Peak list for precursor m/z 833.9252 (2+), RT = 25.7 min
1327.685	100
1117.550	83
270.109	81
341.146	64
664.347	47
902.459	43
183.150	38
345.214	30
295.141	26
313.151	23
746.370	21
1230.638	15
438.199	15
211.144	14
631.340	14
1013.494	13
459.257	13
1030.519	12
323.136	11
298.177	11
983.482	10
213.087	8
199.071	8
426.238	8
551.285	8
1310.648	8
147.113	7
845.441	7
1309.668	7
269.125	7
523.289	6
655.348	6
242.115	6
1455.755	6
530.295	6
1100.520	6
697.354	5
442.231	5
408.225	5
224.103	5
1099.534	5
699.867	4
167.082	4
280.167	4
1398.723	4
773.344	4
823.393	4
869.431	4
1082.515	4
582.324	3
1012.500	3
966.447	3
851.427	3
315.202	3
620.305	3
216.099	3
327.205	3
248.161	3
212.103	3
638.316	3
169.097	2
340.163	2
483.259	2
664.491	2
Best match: (+26.02)-ANGAPISQGVDTANPTK - fair
Fragment matches: 1327.685 is y(13), 1117.550 is y(11), 664.347 is y(13)^2, 902.459 is y(9), 183.150 is internal PI-CO, 345.214 is y(3), 295.141 is internal NPT-H2O, 313.151 is internal NPT, 746.370 is y(7), 1230.638 is y(12), 211.144 is internal PI, 631.340 is y(6), 1013.494 is y(10)-NH3, 459.257 is y(4), 1030.519 is y(10), 323.136 is b(4)-NH3, 298.177 is internal PIS, 426.238 is internal PISQ, 147.113 is y(1), 845.441 is y(8), 1309.668 is y(13)-H2O, 269.125 is b(3), 655.348 is y(13)-H2O^2, 1455.755 is y(15), 530.295 is y(5), 1100.520 is y(11)-NH3, 442.231 is y(4)-NH3, 1099.534 is y(11)-H2O, 699.867 is y(14)^2, 280.167 is internal PIS-H2O, 1398.723 is y(14), 582.324 is internal PISQGV, 1012.500 is y(10)-H2O, 620.305 is b(7)-NH3, 216.099 is internal SQ, 327.205 is y(3)-H2O, 248.161 is y(2), 212.103 is b(2), 169.097 is internal AP, 340.163 is b(4), 483.259 is internal PISQG

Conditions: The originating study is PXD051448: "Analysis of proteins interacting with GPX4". Sample species: Homo sapiens. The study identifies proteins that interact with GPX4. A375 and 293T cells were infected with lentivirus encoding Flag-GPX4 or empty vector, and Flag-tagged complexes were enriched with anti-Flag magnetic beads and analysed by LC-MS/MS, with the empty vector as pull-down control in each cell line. For digestion, trypsin was used. MS/MS on LTQ Orbitrap, fragmentation by HCD.